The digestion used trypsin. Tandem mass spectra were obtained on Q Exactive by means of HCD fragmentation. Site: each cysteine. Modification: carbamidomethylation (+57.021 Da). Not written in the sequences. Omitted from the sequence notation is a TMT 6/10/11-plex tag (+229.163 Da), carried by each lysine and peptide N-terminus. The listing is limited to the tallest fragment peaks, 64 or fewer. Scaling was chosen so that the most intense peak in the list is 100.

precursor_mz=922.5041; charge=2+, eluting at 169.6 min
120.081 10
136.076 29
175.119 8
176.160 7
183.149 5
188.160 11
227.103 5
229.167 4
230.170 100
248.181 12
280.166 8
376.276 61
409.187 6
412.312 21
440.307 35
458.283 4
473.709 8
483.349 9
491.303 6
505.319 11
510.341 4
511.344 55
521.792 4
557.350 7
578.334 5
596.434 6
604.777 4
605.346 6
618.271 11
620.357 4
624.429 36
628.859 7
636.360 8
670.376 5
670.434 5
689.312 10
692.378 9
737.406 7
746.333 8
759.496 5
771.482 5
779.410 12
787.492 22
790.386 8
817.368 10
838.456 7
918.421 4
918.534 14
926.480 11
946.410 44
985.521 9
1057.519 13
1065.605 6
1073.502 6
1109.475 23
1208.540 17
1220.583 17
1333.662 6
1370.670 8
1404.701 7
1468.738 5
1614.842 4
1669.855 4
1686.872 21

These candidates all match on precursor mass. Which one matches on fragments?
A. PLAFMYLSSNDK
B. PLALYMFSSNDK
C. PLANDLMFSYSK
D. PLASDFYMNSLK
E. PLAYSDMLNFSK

Best fit: B
Ion types: b and y; matched: 11 for A, 17 for B, 6 for C, 6 for D and 6 for E.

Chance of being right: 99%
Fragment annotation: 120.081 is imm(F); 136.076 is imm(Y); 230.170 is cleaved tag; 376.276 is y1; 412.312 is a2; 440.307 is b2; 483.349 is a3; 491.303 is y2; 511.344 is b3; 596.434 is a4; 605.346 is y3; 624.429 is b4; 692.378 is y4; 759.496 is a5; 779.410 is y5; 787.492 is b5; 918.534 is b6; 926.480 is y6; 1057.519 is y7; 1065.605 is b7; 1220.583 is y8; 1333.662 is y9; 1404.701 is y10; 1468.738 is b11